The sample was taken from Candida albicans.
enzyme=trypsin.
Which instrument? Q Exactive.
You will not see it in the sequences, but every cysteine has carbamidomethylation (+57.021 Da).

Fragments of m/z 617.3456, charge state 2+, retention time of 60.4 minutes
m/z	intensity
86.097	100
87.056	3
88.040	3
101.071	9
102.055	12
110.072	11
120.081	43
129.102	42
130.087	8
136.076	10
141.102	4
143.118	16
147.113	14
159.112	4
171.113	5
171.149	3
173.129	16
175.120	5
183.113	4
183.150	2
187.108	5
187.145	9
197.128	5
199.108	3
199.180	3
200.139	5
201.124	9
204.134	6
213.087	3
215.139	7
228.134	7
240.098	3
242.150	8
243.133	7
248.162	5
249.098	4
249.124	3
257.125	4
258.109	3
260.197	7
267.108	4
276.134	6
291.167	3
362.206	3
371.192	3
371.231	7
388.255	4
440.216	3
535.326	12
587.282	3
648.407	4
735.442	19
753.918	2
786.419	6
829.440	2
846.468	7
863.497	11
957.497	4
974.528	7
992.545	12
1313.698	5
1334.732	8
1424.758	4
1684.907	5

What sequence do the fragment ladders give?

In neutral form, the 2+ precursor at m/z 617.3456 has a mass of 1232.677 Da.

Take water plus a proton (19.018) as the start and read the y series from the C-terminus:
y1 147.113: +128.095 = K
y2 260.197: +113.084 = L/I
y3 388.255: +128.058 = Q
y4 535.326: +147.071 = F
y5 648.407: +113.081 = L/I
y6 735.442: +87.035 = S
y7 863.497: +128.055 = Q
y8 992.545: +129.048 = E
Subtract the last y ion from the whole peptide (MH+): 241.14 = a gap, perhaps L/I + Q

b ladder (N-terminus first), start = proton (1.007):
b ion 242.150: +241.143 = a gap, perhaps L/I + Q
b ion 371.192: +129.042 = E

Reading, N- to C-terminus: [241.143]EQSLFQLK (unresolved stretches are given as masses). Mass does not tell L from I, so L stands for either.

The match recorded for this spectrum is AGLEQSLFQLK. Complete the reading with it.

241.143 = AGL (calculated 241.143)
Its calculated mass is 1232.676 Da, and the precursor gives 1232.677.

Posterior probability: 99%
Peak labels:
ion	m/z
immonium L/I	86.10
a2	101.07
immonium E	102.06
immonium F	120.08
y1-H2O	129.10
y1-NH3	130.09
internal-GL-CO	143.12
y1	147.11
internal-GL	171.11
internal-SL-CO	173.13
internal-SL-H2O	183.11
internal-SL	201.12
internal-LE-CO	215.14
internal-EQ-H2O	240.10
b3	242.15
internal-LE	243.13
internal-EQ	258.11
y2	260.20
internal-FQ	276.13
b4	371.19
y3-NH3	371.23
y3	388.26
y4	535.33
y5	648.41
y6	735.44
y7-NH3	846.47
y7	863.50
y8-H2O	974.53
y8	992.55